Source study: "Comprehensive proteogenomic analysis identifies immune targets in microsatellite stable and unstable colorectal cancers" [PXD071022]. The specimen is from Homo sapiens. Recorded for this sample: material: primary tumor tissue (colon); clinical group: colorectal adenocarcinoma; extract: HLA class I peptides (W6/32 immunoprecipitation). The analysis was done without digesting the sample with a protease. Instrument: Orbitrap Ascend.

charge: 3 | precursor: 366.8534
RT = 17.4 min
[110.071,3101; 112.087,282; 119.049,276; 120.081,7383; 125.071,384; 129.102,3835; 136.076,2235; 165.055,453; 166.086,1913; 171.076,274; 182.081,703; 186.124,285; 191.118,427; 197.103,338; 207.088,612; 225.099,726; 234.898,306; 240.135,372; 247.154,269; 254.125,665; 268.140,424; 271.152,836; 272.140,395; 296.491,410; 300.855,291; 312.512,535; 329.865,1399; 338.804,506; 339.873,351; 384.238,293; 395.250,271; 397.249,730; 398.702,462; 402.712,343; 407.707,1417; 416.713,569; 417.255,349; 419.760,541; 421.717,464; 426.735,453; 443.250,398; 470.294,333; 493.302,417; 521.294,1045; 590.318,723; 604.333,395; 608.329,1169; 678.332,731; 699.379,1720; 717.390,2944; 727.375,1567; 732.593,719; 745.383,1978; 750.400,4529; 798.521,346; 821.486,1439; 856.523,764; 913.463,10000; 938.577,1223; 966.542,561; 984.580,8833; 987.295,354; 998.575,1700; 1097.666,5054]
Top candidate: NRIHSHSTF
Confidence: 0.99
Theoretical neutral mass: 1097.5366 Da
Share of listed intensity explained: 31%
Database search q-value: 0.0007
From protein: Matrix-remodeling-associated protein 5 (MXRA5, Q9NR99)
Protein's organism: Homo sapiens
Order taken from the database: N1-R2
Identified fragments: 166.086 is y1; 271.152 is b2; 384.238 is b3; 521.294 is b4; 608.329 is b5; 745.383 is b6; 416.713 is b7 2+; 254.125 is b2-NH3; 590.318 is b5-H2O; 727.375 is b6-H2O; 407.707 is b7-H2O 2+; 493.302 is a4; 717.390 is a6; 110.071 is imm(H); 112.087 is imm(R-NH3); 120.081 is imm(F)